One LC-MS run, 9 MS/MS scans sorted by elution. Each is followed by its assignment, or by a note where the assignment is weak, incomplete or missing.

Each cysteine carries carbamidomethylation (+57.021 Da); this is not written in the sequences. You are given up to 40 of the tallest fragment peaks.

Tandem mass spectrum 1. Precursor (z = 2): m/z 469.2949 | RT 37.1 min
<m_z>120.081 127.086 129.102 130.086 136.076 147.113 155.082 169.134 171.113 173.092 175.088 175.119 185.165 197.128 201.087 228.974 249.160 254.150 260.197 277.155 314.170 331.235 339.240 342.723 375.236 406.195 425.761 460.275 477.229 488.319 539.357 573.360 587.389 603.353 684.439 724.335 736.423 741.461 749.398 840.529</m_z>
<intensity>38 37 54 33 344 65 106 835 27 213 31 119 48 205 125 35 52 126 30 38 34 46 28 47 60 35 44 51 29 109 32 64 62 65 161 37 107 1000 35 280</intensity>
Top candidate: PVGPVIVTR [secure, 99%]
Formula: C43H76N12O11
Cleavages seen: 7 of 8
Fragment assignments:
mz,ion
741.461,y7
169.134,a2
840.529,y8
197.128,b2
684.439,y6
254.150,b3
175.119,y1
488.319,y4
155.082,internal GP
587.389,y5
375.236,y3
342.723,y6^2+
127.086,internal GP-CO

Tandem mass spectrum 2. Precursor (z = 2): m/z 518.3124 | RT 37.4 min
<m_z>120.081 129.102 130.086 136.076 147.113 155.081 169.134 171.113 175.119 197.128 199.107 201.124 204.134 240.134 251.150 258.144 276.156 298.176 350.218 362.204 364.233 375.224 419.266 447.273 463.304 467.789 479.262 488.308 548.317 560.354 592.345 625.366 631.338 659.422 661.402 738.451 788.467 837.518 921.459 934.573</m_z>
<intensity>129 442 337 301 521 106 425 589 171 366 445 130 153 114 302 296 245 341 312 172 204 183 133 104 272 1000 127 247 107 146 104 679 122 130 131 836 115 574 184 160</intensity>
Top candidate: TPVIHLVEK [secure, 99%]
Formula: C48H82N12O13
Cleavages seen: 8 of 8
Fragment assignments:
mz,ion
467.789,y8^2+
738.451,y6
625.366,y5
171.113,a2
837.518,y7
147.113,y1
199.107,b2
129.102,y1-H2O
169.134,internal PV-CO
197.128,internal PV
298.176,b3
130.086,y1-NH3
350.218,internal VIH
251.150,internal IH
258.144,y2-H2O
463.304,internal VIHL
488.308,y4
276.156,y2
364.233,internal IHL
375.224,y3
934.573,y8
560.354,internal PVIHL
419.266,y7^2+
661.402,b6
659.422,internal PVIHLV
479.262,internal HLVE
548.317,b5
447.273,internal PVIH

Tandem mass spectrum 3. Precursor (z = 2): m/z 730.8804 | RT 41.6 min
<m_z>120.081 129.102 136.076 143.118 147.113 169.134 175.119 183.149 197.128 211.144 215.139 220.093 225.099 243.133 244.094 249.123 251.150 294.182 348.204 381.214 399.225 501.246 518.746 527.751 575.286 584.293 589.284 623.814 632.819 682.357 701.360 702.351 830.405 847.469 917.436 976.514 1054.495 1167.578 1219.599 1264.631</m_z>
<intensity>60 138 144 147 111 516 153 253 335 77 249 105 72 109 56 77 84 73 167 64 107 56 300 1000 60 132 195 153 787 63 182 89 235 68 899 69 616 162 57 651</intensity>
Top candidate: PVPLHSESIYYR [secure, 99%]
Formula: C68H101N17O19
Cleavages seen: 9 of 11
Fragment assignments:
mz,ion
527.751,y8^2+
917.436,y7
632.819,y10^2+
1264.631,y10
1054.495,y8
169.134,a2
197.128,b2
518.746,y8-H2O^2+
183.149,internal PL-CO
830.405,y6
701.360,y5
348.204,internal PLH
1167.578,y9
623.814,y10-H2O^2+
175.119,y1
136.076,Imm-Y
584.293,y9^2+
251.150,internal LH
211.144,internal PL
294.182,b3
225.099,internal HS
682.357,y11^2+
575.286,y9-H2O^2+
501.246,y3

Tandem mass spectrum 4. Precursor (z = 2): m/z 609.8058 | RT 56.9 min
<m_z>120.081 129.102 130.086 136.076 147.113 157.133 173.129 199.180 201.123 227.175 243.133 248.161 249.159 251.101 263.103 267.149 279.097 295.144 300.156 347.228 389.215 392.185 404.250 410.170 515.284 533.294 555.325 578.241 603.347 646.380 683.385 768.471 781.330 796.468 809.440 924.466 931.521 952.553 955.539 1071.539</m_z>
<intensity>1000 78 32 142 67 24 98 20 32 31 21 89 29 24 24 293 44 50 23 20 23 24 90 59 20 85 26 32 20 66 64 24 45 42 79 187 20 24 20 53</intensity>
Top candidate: none found

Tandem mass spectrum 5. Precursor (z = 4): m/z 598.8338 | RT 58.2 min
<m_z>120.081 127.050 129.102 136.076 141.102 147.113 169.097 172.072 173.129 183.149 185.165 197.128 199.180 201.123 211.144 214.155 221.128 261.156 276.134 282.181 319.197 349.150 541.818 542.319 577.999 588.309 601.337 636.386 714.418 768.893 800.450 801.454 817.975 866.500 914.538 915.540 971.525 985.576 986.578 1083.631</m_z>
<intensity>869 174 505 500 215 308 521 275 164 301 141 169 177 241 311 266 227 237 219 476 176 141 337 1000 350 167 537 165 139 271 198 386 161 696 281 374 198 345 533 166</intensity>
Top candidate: GNTFQIPDELVKDK[Methyl]YVLVATK [outside chance, 10%]; GNTFQIPDELVK[Methyl]DKYVLVATK [outside chance, 10%]; GNTFQIPDELVKD[Methyl]KYVLVATK [outside chance, 5%]; GNTFQIPD[Methyl]ELVKDKYVLVATK [outside chance, 5%]
Too few site-determining ions to place the modification firmly.
Fragment assignments, assuming the first:
mz,ion
120.081,Imm-F
866.500,y15^2+
129.102,y1-H2O
136.076,Imm-Y
577.999,y15^3+
147.113,y1
914.538,y16-NH3^2+
172.072,b2
201.123,y4-NH3^2+
319.197,y3
588.309,b15^3+
817.975,y14^2+

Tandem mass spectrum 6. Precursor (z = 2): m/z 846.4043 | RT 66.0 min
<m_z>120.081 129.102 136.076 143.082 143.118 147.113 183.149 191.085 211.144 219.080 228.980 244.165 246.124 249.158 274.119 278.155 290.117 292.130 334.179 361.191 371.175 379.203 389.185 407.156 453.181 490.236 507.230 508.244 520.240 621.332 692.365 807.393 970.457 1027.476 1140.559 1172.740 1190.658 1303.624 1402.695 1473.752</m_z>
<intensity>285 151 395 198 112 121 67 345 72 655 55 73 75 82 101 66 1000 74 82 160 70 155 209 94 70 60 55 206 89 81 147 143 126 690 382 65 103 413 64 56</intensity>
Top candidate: SMAVYLGYDAIE[Methyl]AM[Oxidation]K [outside chance, 25%]; SMAVYLGYDAIEAM[Oxidation]K[Methyl] [outside chance, 20%]
Too few site-determining ions to place the modification firmly.
Fragment assignments, assuming the first:
mz,ion
290.117,b3
1027.476,y9
219.080,b2
1303.624,y11
136.076,Imm-Y
1140.559,y10
191.085,a2
389.185,b4
508.244,y4
361.191,a4
129.102,y1-H2O
692.365,y6
807.393,y7
970.457,y8
147.113,y1
407.156,internal GYDA
621.332,y5
371.175,b4-H2O
1402.695,y12
490.236,y4-H2O

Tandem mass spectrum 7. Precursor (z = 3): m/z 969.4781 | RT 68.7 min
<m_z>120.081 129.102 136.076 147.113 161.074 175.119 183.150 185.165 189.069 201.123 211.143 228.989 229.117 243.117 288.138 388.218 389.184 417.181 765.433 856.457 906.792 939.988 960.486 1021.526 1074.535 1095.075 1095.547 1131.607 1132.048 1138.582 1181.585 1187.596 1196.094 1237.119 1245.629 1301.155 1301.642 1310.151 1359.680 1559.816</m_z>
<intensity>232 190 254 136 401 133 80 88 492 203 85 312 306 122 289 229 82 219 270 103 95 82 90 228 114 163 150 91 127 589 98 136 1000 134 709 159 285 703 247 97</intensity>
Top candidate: GMVEVDSFYFSDLERPK[Formyl]PFFVPGSK [outside chance, 30%]
Fragment assignments:
mz,ion
1196.094,y20^2+
1245.629,y21^2+
1310.151,y22^2+
1138.582,y19^2+
189.069,b2
161.074,a2
229.117,internal VE
288.138,b3
1301.642,y22-NH3^2+
765.433,y13^2+
136.076,Imm-Y
1359.680,y23^2+
120.081,Imm-F
388.218,y4
1021.526,y17^2+
417.181,b4
201.123,internal VE-CO
129.102,y1-H2O
1095.075,y18^2+
1301.155,y22-H2O^2+
147.113,y1
1187.596,y20-NH3^2+
1237.119,y21-NH3^2+
906.792,y23^3+
1131.607,y10
939.988,y16^2+
389.184,a4

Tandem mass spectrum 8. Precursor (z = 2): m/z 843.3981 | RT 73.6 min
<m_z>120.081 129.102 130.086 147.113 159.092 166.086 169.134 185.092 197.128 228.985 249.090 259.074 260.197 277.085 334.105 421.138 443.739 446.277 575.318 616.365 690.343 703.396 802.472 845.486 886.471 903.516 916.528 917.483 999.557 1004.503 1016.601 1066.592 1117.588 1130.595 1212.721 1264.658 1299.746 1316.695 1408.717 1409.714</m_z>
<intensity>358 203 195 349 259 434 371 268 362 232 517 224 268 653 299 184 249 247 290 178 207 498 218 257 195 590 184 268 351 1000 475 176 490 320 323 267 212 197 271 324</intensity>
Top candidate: M[Oxidation]EGSFISNLDEWIK as its M+1 isotope [secure, 99%]
Formula: C75H113N17O25S
Cleavages seen: 10 of 13
Fragment assignments:
mz,ion
1004.503,y8
277.085,b2
249.090,a2
1117.588,y9
120.081,Imm-F
147.113,y1
1409.714,y12 isotope
334.105,b3
575.318,y4
1408.717,y12
260.197,y2
1264.658,y10
159.092,Imm-W
446.277,y3
259.074,b2-H2O
690.343,y5
129.102,y1-H2O
130.086,y1-NH3
421.138,b4

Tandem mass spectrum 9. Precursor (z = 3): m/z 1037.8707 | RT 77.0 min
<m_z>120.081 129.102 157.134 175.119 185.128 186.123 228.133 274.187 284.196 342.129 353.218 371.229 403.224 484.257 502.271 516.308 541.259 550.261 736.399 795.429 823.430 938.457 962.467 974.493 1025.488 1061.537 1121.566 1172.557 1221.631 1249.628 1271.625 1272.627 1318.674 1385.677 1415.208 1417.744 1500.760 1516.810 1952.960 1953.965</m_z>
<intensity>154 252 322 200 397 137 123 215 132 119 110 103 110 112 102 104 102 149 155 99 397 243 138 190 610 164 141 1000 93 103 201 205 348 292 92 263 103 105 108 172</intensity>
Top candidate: ALVSMLTTEVKPEDLLN[Deamidated]VFADSGYIEVR as its M+1 isotope [probable, 90%]
Formula: C139H224N32O46S
Cleavages seen: 9 of 27
Fragment assignments:
mz,ion
823.430,y7
185.128,b2
157.134,a2
938.457,y8
274.187,y2
175.119,y1
736.399,y6
120.081,Imm-F
284.196,b3
342.129,internal PED
484.257,b5-H2O
353.218,b4-H2O
371.229,b4
502.271,b5

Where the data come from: Recorded for this sample: organism: Metallosphaera javensis and Candidatus Micrarchaeota ARM-1; material: whole cells; treatment: co-culture with symbiont ARM-1. The proteins underwent trypsin digestion. MS/MS on Orbitrap Exploris 480, fragmentation by HCD.